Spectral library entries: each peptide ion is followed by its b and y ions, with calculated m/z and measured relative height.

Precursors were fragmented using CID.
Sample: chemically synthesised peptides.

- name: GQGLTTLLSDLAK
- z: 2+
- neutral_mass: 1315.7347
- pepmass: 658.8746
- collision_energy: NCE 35
m/z  rel. int.  assignment
186.0873  1.2  b2
218.1499  2.3  y2
243.1088  9.5  b3
331.2340  5.2  y3
356.1928  12.8  b4
380.2342  0.1  y7^2+
446.2609  22.9  y4
457.2405  7.8  b5
481.2819  0.8  y9^2+
533.2930  51.5  y5
537.8239  0.6  y10^2+
558.2882  5.1  b6
566.3346  2.3  y11^2+
630.3639  3.0  y12^2+
646.3770  59.2  y6
671.3723  5.3  b7
759.4611  28.3  y7
784.4564  13.9  b8
860.5088  48.6  y8
871.4883  9.6  b9
961.5565  100.0  y9
986.5153  4.9  b10
1074.6405  9.9  y10
1099.5994  4.2  b11
1131.6620  49.9  y11
1170.6365  5.9  b12
$$$$

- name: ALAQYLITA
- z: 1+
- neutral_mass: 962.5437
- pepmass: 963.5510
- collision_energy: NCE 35
m/z  rel. int.  assignment
304.1867  0.1  y3
384.2242  0.8  b4
417.2708  0.4  y4
547.2875  6.6  b5
580.3341  1.7  y5
660.3715  37.0  b6
708.3926  2.1  y6
773.4556  100.0  b7
779.4298  1.6  y7
874.5033  51.0  b8
892.5139  1.6  y8
$$$$

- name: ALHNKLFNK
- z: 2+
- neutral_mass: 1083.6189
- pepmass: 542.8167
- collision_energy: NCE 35
m/z  rel. int.  assignment
185.1284  1.0  b2
218.6188  0.1  b4^2+
261.1557  6.5  y2
261.1577  6.5  y4^2+
282.6663  0.1  b5^2+
322.1874  11.5  b3
325.2052  0.3  y5^2+
339.2083  0.5  b6^2+
382.2267  0.7  y6^2+
408.2242  10.1  y3
412.7425  1.9  b7^2+
436.2303  5.3  b4
450.7561  100.0  y7^2+
469.7640  2.4  b8^2+
507.2982  9.7  y8^2+
521.3082  9.9  y4
564.3253  4.0  b5
649.4032  6.0  y5
677.4093  6.2  b6
763.4461  24.5  y6
824.4777  11.5  b7
900.5050  7.0  y7
938.5207  9.9  b8
$$$$

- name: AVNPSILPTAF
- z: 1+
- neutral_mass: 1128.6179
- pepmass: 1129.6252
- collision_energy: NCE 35
m/z  rel. int.  assignment
338.1711  0.2  y3
382.2085  0.6  b4
435.2238  18.0  y4
469.2405  0.5  b5
548.3079  71.2  y5
582.3246  10.6  b6
661.3920  3.8  y6
695.4086  96.8  b7
748.4240  0.8  y7
792.4614  2.9  b8
845.4767  56.6  y8
893.5091  10.2  b9
959.5197  20.2  y9
964.5462  100.0  b10
1058.5880  0.2  y10
$$$$